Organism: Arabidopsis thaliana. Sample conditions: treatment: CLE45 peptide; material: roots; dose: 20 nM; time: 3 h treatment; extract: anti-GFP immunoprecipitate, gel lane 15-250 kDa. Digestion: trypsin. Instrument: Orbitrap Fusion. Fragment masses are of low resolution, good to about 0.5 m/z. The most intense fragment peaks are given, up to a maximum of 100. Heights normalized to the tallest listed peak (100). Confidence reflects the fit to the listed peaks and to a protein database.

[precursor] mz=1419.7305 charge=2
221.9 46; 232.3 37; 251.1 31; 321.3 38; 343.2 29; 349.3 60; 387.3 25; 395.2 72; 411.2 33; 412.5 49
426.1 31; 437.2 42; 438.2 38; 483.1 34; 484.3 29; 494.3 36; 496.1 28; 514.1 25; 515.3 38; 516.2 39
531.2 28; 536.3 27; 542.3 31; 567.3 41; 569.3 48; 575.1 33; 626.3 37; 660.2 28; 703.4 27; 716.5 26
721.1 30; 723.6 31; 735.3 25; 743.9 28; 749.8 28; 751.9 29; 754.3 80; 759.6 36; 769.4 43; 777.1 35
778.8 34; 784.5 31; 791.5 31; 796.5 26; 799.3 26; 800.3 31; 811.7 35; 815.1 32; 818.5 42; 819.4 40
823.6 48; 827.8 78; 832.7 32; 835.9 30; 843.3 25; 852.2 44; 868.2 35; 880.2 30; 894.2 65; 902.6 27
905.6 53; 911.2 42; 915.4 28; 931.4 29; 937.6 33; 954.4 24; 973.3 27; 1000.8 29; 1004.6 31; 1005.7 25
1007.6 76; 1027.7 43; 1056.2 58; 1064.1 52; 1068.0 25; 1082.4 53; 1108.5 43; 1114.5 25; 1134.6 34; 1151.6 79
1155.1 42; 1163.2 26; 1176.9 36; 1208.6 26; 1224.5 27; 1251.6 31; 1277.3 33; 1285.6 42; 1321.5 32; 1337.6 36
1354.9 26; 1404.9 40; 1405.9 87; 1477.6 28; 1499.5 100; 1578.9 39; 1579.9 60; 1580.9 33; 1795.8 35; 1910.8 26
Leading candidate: TADLTGSDGIISESSPGVFVQGLLVYGR
P(correct): 0.90
Elemental formula: C125H200N32O43
Theoretical neutral mass: 2837.4447 Da
Matched intensity: 16%
Bond coverage: 10 of 27
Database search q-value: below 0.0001
Precursor neutral mass: 2837.446 Da
Residues whose order the peaks leave open: T1-G9, I11-E13, P16-V18, Q21-L24, G27-R28
Fragment annotation: 232.3 [y2+] | 395.2 [y3+] | 494.3 [y4+] | 531.2 [a6+] | 703.4 [y6-NH3+] | 800.3 [b9-H2O+] | 818.5 [b9+] | 905.6 [y8+] | 931.4 [b10+] | 954.4 [y18++] | 1004.6 [y9+] | 1005.7 [y9+ M+1] | 1114.5 [b12-NH3+] | 1151.6 [y10+] | 1404.9 [y13+] | 1578.9 [y15+]